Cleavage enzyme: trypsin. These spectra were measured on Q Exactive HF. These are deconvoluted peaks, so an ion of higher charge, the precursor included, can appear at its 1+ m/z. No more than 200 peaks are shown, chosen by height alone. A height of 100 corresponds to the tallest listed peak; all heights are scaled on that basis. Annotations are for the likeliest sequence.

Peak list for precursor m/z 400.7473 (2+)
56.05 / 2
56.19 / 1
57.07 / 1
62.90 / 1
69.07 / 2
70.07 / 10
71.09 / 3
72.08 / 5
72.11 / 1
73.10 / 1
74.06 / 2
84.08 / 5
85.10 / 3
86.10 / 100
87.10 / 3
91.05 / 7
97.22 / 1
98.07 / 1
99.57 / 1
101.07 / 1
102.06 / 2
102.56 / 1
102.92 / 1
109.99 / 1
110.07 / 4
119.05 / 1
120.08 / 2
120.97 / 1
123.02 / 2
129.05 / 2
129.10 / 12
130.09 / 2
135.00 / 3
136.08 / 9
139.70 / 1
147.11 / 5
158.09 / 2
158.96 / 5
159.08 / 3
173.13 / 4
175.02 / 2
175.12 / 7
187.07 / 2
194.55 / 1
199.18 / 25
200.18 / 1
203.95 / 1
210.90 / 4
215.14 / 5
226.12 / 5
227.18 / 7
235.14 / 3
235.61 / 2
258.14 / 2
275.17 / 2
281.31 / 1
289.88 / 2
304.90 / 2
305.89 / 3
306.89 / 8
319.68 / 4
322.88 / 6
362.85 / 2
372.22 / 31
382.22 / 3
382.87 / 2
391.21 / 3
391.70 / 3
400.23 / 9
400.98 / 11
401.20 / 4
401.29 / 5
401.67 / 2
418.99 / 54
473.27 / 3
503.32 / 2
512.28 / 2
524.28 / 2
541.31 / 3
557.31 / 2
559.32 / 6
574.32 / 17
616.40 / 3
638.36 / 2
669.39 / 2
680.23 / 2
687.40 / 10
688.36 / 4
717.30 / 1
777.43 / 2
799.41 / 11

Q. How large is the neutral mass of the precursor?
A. First m/z − 1.00728, then × 2: 799.480 Da.

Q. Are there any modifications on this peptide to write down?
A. Negative.

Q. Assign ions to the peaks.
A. 147.11 [y1 +K], 275.17 [y2 +Q], 372.22 [y3 +P], 473.27 [y4 +T], 574.32 [y5 +T], 687.40 [y6 +L], 227.18 [b2 +IL], 129.10 [y1-H2O], 130.09 [y1-NH3], 258.14 [y2-NH3], 669.39 [y6-H2O], 199.18 [a2], 215.14 [int LT], 226.12 [int PQ], 70.07 [P immonium], 74.06 [T immonium], 84.08 [K-NH3 immonium], 86.10 [L/I immonium], 101.07 [Q immonium], 87.10 [L/I immonium M+1], 200.18 [a2 M+1]

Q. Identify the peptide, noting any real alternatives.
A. ILTTPQK
Probability correct: 0.99

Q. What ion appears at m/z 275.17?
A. The peak at m/z 275.17 is the ion y2, which here means the last 2 residues (QK), charge 1+.

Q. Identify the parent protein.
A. Putative NAD-dependent alcohol dehydrogenase (adh4, A0A060HUC6), residues 345 to 351.

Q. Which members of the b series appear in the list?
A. b2.

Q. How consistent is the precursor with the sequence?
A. Expected m/z 400.7475; deviation -0.4 ppm.